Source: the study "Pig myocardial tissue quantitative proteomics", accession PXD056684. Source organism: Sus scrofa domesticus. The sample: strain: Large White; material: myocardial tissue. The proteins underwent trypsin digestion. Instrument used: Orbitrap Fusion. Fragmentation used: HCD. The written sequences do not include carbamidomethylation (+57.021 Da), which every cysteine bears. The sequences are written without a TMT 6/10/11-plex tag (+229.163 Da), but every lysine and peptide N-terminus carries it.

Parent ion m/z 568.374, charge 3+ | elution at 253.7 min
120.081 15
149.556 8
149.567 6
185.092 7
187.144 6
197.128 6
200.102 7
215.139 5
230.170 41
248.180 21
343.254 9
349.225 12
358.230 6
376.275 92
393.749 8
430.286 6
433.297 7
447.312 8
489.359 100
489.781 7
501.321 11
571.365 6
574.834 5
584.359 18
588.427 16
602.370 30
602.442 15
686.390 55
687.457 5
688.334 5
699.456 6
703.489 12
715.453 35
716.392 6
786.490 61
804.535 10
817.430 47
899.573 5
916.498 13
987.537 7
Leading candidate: SIATLAITTLLK (0.98)
Mods: only the fixed ones
Molecular formula: C73[13C]8H145N15[15N]2O21
Calculated mass: 1702.1010 Da
Matched intensity: 61%
Bond coverage: 10 of 11
Observed mass: 1702.100 Da
Order not fixed by the main ion series: S1-I2
Ion assignments: 187.144 [int TL-CO], 197.128 [int TL-H2O], 215.139 [int TL], 230.170 [whole tag], 376.275 [y1], 430.286 [b2], 489.359 [y2], 501.321 [b3], 584.359 [b4-H2O], 602.370 [b4], 602.442 [y3], 687.457 [a5], 703.489 [y4], 715.453 [b5], 786.490 [b6], 804.535 [y5], 899.573 [b7]